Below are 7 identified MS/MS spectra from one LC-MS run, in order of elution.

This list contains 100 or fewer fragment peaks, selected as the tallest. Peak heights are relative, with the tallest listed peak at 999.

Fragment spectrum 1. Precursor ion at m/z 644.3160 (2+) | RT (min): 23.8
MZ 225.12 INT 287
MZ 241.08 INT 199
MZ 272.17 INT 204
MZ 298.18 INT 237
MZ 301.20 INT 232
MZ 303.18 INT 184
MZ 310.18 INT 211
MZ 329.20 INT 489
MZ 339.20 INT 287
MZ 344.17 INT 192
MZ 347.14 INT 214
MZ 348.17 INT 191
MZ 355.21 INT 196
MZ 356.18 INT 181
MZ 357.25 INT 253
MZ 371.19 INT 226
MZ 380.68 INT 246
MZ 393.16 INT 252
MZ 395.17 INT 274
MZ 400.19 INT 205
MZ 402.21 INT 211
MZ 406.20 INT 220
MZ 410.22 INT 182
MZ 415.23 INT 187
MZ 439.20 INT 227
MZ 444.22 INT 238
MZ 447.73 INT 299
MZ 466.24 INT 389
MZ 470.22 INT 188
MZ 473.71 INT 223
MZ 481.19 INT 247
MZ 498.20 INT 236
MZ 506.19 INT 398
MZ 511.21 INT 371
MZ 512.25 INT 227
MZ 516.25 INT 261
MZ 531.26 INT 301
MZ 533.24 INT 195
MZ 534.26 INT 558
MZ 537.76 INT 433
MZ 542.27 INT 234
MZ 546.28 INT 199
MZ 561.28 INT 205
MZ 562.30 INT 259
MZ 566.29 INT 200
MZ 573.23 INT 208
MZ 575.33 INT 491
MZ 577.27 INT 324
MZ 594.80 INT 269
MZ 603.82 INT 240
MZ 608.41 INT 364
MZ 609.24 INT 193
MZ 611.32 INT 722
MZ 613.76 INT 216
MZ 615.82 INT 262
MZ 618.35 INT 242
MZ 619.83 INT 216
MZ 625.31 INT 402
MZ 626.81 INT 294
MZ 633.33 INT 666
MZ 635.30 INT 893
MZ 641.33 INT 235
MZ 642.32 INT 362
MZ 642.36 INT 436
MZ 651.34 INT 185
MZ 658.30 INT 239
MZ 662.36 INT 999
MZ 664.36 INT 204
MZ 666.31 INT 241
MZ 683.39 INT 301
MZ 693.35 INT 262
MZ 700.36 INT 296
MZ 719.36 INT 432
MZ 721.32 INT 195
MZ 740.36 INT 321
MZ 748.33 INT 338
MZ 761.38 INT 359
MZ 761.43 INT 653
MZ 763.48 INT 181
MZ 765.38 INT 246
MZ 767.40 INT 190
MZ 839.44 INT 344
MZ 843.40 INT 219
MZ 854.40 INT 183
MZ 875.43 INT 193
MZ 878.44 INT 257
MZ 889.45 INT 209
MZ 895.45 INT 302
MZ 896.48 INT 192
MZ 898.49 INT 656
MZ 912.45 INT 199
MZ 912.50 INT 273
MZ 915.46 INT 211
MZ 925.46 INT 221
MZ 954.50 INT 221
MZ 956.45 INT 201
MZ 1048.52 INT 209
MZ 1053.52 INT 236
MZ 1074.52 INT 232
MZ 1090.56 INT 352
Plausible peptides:
1. QC(+57.02)THVSFVPGR (near certain, 99%)
Calculated mass: 1286.6190 Da
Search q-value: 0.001
Assignments: 329.20 is y3 | 575.33 is y5 | 609.24 is b5-NH3 | 635.30 is p-H2O++ | 662.36 is y6 | 761.43 is y7 | 898.49 is y8

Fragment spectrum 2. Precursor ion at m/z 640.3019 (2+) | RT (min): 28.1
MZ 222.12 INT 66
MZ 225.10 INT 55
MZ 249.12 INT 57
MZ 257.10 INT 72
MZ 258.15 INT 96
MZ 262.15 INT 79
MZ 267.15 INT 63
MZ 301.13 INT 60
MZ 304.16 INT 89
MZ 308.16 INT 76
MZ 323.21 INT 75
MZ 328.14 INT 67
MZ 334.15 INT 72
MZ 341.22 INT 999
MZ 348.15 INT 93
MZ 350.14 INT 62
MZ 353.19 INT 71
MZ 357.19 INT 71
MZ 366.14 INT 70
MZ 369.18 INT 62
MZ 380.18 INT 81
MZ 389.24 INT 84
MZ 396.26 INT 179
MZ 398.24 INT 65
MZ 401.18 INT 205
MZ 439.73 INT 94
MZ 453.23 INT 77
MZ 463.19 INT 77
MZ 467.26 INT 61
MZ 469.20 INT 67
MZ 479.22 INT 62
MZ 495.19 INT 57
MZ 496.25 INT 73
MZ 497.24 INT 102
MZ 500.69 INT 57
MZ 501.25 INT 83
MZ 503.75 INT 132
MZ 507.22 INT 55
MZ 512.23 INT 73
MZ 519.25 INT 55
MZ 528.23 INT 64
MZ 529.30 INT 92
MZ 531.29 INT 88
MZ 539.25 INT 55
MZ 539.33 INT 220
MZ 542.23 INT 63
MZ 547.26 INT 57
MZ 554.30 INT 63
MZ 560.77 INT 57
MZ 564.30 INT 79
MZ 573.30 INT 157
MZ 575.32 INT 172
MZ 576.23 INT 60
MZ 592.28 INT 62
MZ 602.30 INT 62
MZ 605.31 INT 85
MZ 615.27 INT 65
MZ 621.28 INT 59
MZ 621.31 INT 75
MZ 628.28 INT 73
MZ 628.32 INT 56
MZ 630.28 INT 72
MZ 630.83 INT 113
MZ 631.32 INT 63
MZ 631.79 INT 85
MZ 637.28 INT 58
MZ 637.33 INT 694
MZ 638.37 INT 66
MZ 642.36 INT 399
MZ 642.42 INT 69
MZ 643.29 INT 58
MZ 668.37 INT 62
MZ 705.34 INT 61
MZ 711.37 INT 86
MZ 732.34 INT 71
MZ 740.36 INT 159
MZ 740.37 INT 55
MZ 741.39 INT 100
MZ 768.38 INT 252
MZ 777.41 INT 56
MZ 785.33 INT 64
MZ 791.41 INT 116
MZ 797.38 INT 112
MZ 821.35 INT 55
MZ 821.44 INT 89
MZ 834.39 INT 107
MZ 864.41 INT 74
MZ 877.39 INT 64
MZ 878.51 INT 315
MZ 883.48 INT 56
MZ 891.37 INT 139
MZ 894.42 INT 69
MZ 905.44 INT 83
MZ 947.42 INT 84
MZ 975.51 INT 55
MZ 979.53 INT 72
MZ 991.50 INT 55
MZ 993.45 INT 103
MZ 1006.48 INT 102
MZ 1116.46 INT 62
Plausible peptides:
1. WSTHYTDLEK (very likely, 90%)
Calculated mass: 1278.5881 Da
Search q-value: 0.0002
Assignments: 258.15 is y2-H2O | 389.24 is y3 | 453.23 is y7++ | 503.75 is y8++ | 512.23 is b4 | 547.26 is y9++ | 605.31 is y5 | 631.79 is p-NH3++ | 768.38 is y6 | 891.37 is b7 | 905.44 is y7 | 1006.48 is y8

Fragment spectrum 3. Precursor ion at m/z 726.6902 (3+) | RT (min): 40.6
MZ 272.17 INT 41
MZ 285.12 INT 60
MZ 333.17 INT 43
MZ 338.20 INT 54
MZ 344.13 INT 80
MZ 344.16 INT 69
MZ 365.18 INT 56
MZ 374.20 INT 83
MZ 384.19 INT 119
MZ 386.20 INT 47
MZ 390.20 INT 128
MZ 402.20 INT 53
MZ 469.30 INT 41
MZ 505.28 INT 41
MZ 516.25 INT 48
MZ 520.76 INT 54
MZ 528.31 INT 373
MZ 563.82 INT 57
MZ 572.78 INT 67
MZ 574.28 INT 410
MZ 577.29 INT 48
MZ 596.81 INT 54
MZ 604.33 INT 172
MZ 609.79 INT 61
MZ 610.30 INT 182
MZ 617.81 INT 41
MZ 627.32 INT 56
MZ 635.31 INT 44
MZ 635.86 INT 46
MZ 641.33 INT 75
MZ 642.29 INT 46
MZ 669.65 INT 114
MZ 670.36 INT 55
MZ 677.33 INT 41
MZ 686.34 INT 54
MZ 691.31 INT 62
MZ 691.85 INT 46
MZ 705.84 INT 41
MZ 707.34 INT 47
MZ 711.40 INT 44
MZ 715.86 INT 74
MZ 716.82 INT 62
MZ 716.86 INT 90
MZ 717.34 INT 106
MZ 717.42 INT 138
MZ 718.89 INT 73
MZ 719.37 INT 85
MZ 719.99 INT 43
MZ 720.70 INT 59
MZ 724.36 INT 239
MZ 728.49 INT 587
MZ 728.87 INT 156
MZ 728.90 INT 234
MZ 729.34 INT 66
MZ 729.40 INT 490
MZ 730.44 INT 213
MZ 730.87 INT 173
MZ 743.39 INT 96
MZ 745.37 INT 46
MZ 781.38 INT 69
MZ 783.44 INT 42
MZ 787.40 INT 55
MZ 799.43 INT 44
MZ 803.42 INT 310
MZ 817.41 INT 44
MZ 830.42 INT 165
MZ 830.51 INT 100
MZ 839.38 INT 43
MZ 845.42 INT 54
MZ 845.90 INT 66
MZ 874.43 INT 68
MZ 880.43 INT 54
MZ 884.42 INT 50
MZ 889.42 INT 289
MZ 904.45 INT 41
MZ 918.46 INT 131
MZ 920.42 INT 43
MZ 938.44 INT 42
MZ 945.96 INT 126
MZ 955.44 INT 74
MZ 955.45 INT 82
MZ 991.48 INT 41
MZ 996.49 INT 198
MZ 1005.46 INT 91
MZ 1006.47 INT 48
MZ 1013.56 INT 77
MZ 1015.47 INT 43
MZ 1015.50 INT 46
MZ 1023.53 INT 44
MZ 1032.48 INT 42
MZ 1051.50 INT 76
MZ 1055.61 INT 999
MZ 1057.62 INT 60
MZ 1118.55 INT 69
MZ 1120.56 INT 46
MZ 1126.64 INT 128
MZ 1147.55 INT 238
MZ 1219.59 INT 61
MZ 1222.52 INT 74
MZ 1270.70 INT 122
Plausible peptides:
1. SVTLSEDNTLLMSTSHSEVK (very likely, 90%)
Calculated mass: 2177.0522 Da
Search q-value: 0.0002
Assignments: 686.34 is y6 | 781.38 is y14++ | 787.40 is y7 | 845.90 is y15++ | 874.43 is y8 | 889.42 is y16++ | 945.96 is y17++ | 996.49 is y18++ | 1005.46 is y9 | 1118.55 is y10

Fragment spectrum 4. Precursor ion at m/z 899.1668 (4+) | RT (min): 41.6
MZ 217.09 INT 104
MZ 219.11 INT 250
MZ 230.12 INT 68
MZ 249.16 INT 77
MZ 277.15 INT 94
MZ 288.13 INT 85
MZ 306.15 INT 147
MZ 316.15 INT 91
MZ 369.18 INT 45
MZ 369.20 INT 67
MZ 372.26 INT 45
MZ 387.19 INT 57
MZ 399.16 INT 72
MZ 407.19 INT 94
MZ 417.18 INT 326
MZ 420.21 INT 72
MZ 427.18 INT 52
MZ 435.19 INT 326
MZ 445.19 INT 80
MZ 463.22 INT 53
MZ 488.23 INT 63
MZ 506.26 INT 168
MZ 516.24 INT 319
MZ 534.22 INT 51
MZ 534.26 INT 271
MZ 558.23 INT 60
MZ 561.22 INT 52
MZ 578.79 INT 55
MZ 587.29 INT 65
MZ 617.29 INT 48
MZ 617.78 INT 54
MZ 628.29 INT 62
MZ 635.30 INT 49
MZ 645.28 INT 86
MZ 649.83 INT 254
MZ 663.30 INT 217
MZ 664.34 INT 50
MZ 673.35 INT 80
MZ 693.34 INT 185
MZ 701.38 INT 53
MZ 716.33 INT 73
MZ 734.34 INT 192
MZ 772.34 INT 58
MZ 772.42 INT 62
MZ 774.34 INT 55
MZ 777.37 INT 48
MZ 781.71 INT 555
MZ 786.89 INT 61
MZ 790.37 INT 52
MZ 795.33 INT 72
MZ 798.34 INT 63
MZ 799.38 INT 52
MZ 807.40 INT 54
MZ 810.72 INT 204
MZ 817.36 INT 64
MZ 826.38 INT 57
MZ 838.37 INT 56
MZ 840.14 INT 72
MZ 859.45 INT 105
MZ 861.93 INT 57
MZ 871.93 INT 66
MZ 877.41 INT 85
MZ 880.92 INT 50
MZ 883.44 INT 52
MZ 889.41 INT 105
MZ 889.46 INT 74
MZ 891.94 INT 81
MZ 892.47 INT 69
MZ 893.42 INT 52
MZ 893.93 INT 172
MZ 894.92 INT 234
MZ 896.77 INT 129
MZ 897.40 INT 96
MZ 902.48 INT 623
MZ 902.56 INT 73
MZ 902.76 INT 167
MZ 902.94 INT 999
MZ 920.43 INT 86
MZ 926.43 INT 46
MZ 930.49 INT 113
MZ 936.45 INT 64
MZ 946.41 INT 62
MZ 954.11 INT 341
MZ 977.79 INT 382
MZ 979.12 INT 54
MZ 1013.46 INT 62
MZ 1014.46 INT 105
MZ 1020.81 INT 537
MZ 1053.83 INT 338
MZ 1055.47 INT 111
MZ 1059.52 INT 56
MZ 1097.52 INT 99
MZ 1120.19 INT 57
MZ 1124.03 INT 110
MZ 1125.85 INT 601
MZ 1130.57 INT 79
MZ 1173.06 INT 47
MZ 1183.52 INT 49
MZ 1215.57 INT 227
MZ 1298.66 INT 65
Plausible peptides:
1. AFSEVEATEEATEAKEEEEVSPAAEASAEEAKPK (near certain, 99%)
Calculated mass: 3592.6428 Da
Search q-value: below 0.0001
Assignments: 219.11 is b2 | 288.13 is b3-H2O | 306.15 is b3 | 316.15 is SEV internal | 369.18 is PAAE internal | 372.26 is y3 | 387.19 is KEE internal | 407.19 is a4 | 417.18 is b4-H2O | 435.19 is b4 | 445.19 is SEVE internal | 463.22 is FSEV internal | 506.26 is a5 | 516.24 is b5-H2O | 534.26 is b5 | 635.30 is a6 | 645.28 is b6-H2O | 649.83 is y13++ | 663.30 is b6 | 693.34 is y14++ | 701.38 is y6 | 716.33 is b7-H2O | 734.34 is b7 | 772.42 is y7 | 807.40 is y16++ | 810.72 is y23+++ | 817.36 is b8-H2O | 859.45 is y8 | 871.93 is y17++ | 877.41 is y25+++ | 894.92 is p-NH3++++ | 920.43 is y26+++ | 930.49 is y9 | 936.45 is y18++ | 946.41 is b9-H2O | 954.11 is y27+++ | 977.79 is y28+++ | 1020.81 is y29+++ | 1053.83 is y30+++ | 1059.52 is y10 | 1125.85 is y32+++ | 1130.57 is y11 | 1215.57 is y23++ | 1298.66 is y13

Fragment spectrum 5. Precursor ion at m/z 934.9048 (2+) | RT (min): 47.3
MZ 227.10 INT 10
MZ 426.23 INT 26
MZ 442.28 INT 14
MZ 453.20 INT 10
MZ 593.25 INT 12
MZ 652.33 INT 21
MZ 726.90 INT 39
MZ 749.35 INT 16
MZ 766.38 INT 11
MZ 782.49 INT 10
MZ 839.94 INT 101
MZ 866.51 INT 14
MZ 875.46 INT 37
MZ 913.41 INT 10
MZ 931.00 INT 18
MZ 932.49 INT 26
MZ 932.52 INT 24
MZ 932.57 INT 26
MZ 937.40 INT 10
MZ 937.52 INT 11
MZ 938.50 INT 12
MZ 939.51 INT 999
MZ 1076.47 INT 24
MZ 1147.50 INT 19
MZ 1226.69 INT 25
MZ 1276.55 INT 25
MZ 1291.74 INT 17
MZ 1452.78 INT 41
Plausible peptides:
1. AYDSGVEAYM(+15.99)AAFDQSK (very likely, 90%)
Calculated mass: 1867.7934 Da
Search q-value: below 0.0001
Assignments: 593.25 is b6 | 749.35 is y7-NH3 | 766.38 is y7 | 913.41 is y8 | 1076.47 is y9 | 1147.50 is y10 | 1276.55 is y11

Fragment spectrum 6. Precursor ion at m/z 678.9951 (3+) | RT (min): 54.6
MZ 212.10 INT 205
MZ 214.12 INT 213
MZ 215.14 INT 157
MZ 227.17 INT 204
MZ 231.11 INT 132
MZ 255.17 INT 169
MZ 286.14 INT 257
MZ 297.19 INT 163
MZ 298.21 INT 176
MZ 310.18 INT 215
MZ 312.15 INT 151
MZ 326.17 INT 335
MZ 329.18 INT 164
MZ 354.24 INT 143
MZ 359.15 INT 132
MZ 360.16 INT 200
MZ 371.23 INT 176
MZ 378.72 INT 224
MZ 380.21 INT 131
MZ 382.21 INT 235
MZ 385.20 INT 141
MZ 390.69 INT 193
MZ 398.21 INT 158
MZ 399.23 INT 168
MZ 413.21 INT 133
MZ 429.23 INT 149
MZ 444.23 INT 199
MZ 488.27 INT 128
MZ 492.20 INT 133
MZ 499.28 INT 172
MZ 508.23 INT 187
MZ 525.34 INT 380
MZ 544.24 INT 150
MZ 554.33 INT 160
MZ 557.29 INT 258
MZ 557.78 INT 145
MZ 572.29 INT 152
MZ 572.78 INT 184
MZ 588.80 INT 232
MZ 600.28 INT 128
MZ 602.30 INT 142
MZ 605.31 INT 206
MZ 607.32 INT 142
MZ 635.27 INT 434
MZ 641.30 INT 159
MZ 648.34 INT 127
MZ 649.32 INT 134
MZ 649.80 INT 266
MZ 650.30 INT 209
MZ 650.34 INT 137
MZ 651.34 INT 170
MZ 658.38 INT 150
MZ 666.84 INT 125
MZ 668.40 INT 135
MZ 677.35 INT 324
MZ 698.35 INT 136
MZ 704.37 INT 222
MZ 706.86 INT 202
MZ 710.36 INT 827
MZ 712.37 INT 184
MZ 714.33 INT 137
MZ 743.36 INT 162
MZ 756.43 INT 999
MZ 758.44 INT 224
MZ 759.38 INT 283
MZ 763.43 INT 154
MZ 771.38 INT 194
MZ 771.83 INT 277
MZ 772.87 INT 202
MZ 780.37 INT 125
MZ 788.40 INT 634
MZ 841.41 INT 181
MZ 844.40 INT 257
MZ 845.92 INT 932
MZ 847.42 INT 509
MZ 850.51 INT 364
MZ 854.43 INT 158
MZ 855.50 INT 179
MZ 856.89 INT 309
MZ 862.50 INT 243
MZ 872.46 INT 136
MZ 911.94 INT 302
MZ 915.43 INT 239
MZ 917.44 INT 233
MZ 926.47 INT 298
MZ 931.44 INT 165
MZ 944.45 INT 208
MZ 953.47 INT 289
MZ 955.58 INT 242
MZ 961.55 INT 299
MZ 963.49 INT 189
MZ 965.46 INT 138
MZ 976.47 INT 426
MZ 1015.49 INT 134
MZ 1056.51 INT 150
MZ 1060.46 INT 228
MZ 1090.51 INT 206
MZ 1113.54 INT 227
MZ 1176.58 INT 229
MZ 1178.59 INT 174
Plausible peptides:
1. GGVMDGVSGVSLELVC(+57.02)HYR (near certain, 99%)
Calculated mass: 2033.9663 Da
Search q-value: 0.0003
Assignments: 214.12 is b3 | 429.23 is VSLE internal | 588.80 is y9++ | 635.27 is y4 | 666.84 is y11++ | 710.36 is y12++ | 788.40 is y14++ | 845.92 is y15++ | 847.42 is y6 | 976.47 is y7 | 1176.58 is y9

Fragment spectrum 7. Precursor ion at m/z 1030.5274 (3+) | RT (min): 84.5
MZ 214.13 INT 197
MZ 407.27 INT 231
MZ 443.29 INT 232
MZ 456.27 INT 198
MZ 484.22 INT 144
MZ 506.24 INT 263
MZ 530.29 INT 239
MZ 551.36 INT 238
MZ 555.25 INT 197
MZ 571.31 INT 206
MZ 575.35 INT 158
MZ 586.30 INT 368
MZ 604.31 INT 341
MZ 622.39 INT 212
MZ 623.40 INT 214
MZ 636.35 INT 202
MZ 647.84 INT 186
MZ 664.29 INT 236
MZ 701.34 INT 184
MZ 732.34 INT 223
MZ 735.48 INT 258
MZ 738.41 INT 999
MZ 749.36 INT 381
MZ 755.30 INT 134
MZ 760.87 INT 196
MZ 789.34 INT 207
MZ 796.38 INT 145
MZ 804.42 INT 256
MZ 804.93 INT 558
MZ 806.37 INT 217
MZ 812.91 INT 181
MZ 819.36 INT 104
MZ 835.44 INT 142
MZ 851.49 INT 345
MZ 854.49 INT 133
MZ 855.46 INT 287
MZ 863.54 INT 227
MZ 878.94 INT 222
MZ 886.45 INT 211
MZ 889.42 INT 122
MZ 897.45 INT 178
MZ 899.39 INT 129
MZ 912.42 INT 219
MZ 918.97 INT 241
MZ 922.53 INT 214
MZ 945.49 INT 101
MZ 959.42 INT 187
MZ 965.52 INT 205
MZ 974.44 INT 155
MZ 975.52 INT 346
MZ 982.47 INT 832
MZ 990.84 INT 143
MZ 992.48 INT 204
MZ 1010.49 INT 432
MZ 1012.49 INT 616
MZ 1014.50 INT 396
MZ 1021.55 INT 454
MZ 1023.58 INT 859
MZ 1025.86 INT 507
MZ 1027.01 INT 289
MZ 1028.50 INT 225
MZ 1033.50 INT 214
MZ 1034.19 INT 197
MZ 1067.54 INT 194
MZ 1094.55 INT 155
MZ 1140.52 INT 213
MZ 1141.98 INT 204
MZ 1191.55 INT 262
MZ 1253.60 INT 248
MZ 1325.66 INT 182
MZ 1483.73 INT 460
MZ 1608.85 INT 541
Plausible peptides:
1. LM(+15.99)EPVYYVEIQTPIDC(+57.02)VTAIYTVLSR (very likely, 90%)
Calculated mass: 3088.5501 Da
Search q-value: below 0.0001
Assignments: 575.35 is y5 | 586.30 is b5 | 738.41 is y6 | 749.36 is b6 | 804.42 is y14++ | 851.49 is y7 | 912.42 is b7 | 918.97 is y16++ | 922.53 is y8 | 975.52 is y17++ | 1023.58 is y9 | 1140.52 is b9 | 1253.60 is b10
Another precursor seems to contribute: APLVVAAIQTLGNMGESLFK, charge 2, m/z 1030.07; its peaks: 551.36 is b6 | 622.39 is b7 | 735.48 is b8 | 863.54 is b9

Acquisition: Organism: Arabidopsis thaliana. Conditions of this sample: extract: IgG bead affinity purification, in-gel tryptic digest. Enzymatic digestion was performed using trypsin. Recorded on maXis.